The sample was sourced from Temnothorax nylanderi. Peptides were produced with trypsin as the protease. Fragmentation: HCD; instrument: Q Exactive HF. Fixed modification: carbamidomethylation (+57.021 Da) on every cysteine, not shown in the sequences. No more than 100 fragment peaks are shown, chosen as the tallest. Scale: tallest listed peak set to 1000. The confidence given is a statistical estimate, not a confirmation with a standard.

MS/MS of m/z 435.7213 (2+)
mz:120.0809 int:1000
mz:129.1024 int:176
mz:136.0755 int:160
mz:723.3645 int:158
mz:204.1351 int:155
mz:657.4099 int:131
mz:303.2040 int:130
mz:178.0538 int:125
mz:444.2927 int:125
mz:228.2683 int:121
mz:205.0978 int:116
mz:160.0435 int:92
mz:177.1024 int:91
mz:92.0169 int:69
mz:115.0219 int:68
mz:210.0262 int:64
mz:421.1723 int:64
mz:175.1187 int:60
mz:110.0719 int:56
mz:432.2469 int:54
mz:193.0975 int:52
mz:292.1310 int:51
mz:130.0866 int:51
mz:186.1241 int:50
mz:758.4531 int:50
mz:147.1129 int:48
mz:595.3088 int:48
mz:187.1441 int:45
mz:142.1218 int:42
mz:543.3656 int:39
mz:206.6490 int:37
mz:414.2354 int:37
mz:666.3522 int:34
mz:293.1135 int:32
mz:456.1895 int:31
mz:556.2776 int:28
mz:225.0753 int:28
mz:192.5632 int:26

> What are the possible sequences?
FGAYEVGK
Match probability: 0.99

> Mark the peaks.
147.1129 y(1)
204.1351 y(2)
303.2040 y(3)
432.2469 y(4)
595.3088 y(5)
666.3522 y(6)
723.3645 y(7)
205.0978 b(2)
129.1024 y(1)-H2O
130.0866 y(1)-NH3
186.1241 y(2)-H2O
414.2354 y(4)-H2O
177.1024 a(2)
292.1310 GAY internal
293.1135 YE internal
421.1723 GAYE internal
120.0809 imm(F)
136.0755 imm(Y)

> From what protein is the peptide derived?
Mitochondrial dicarboxylate carrier (LOC112462107, A0A6J1QLV9, Temnothorax curvispinosus), residues 55 to 62 (not unique: other genes encoding it, 1).

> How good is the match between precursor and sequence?
The calculated m/z comes out at 435.7214, for an error of -0.3 ppm.

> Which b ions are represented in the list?
b2.